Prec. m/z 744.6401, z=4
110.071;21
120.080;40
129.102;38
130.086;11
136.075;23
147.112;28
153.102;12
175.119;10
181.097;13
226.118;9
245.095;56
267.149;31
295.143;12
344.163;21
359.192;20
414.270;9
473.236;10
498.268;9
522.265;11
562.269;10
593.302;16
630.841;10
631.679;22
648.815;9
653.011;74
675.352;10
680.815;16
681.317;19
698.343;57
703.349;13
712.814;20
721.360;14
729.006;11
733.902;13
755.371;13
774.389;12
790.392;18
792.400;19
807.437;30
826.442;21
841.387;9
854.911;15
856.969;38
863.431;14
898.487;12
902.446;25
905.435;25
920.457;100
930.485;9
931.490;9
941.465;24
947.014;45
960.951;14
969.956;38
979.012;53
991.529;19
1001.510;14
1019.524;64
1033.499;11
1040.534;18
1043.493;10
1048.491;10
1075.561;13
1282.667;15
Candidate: EAIAHAQAAGVPM(ox)VFAINKVDKPGANPDK - confident
Explained intensity: 74%
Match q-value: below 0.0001
Precursor neutral mass: 2974.531 Da
Order not fixed by the main ion series: E1-H5, A16-I17, N18-K19, P23-A25, P27-D28
Fragment assignments:
110.071;21 "immonium H"
120.080;40 "immonium F"
129.102;38 "y1-18"
130.086;11 "y1-17"
136.075;23 "?"
147.112;28 "y1"
153.102;12 "?"
175.119;10 "?"
181.097;13 "?"
226.118;9 "internal PGA"
245.095;56 "internal PM(ox)"
267.149;31 "?"
295.143;12 "?"
344.163;21 "internal VPM(ox)"
359.192;20 "y3"
414.270;9 "?"
473.236;10 "y4"
498.268;9 "?"
522.265;11 "b5"
562.269;10 "internal PM(ox)VFA"
593.302;16 "b6"
630.841;10 "?"
631.679;22 "?"
648.815;9 "?"
653.011;74 "y18^3+"
675.352;10 "internal PM(ox)VFAI"
680.815;16 "?"
681.317;19 "y7-17"
698.343;57 "y7"
703.349;13 "b7-18"
712.814;20 "?"
721.360;14 "b7"
729.006;11 "?"
733.902;13 "y14^2+"
755.371;13 "b15^2+"
774.389;12 "b8-18"
790.392;18 "?"
792.400;19 "b8"
807.437;30 "y15^2+"
826.442;21 "y8"
841.387;9 "?"
854.911;15 "?"
856.969;38 "y16^2+"
863.431;14 "b9"
898.487;12 "y17-64^2+"
902.446;25 "b10-18"
905.435;25 "?"
920.457;100 "b10"
930.485;9 "y17^2+"
931.490;9 "?"
941.465;24 "y9"
947.014;45 "y18-64^2+"
960.951;14 "?"
969.956;38 "?"
979.012;53 "y18^2+"
991.529;19 "a11"
1001.510;14 "b11-18"
1019.524;64 "b11"
1033.499;11 "?"
1040.534;18 "y10"
1043.493;10 "?"
1048.491;10 "?"
1075.561;13 "b21^2+"
1282.667;15 "y12"

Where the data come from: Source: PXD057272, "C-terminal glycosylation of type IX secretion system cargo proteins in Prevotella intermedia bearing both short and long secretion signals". The analysed material came from Prevotella intermedia ATCC 25611 = DSM 20706. The sample: strain: ATCC 25611; medium: brain-heart infusion and tryptic soy broth with hemin, vitamin K and cysteine; time: 24 h growth. Protease: trypsin. The instrument used was Orbitrap Fusion Lumos.